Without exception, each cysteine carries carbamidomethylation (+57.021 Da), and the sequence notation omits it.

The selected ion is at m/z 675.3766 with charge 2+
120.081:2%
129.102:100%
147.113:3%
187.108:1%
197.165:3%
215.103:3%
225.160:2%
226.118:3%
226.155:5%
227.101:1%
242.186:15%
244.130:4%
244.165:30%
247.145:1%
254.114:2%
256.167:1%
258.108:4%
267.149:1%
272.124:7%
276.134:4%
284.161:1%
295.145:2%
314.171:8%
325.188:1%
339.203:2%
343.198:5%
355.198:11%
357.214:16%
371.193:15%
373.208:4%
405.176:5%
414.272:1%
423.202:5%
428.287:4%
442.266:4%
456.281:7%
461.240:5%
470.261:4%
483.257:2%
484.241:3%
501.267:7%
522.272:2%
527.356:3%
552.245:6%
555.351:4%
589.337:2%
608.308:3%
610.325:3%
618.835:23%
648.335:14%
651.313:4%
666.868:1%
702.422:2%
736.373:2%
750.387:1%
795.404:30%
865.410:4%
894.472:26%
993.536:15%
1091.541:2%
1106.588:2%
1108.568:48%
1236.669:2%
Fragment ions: y1 +K (147.113); y2 +P (244.165); y3 +E (373.208); y4 +Q (501.267); y5 +F (648.335); y6 +F (795.404); y7 +V (894.472); y8 +V (993.536); y9 +D (1108.568); y10 +K (1236.669); y10++ (618.835); b2 +IK (242.186); b3 +D (357.214); b4 +V (456.281); b5 +V (555.351); b6 +F (702.422); b9 +FQE (1106.588); y1-H2O (129.102); y2-H2O (226.155); y3-H2O (355.198); y4-H2O (483.257); y4-NH3 (484.241); y9-NH3 (1091.541); y10-NH3++ (610.325); b2-NH3 (225.160); b3-H2O (339.203); b6-NH3++ (343.198); a4 (428.287); a5 (527.356); precursor-NH3++ (666.868); internal-DV-CO (187.108); internal-DV (215.103); internal-EP (227.101); internal-KD (244.130); internal-VF (247.145); internal-QE (258.108); internal-FF-CO (267.149); internal-FQ (276.134); internal-FF (295.145); internal-DVV (314.171); internal-FQE (405.176); internal-FFQ (423.202); internal-KDVV (442.266); internal-DVVF (461.240); internal-VFFQ (522.272); internal-FFQE (552.245); immonium F (120.081)
What it could be: {"IKDVVFFQEPK": "firm, 99%"}
Elemental formula: C65H100N14O17
Calculated monoisotopic mass: 1348.7391 Da
Share of listed intensity explained: 89%
Residues the ladder does not order: none

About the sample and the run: Fragmentation = HCD. The peptides are synthetic standards.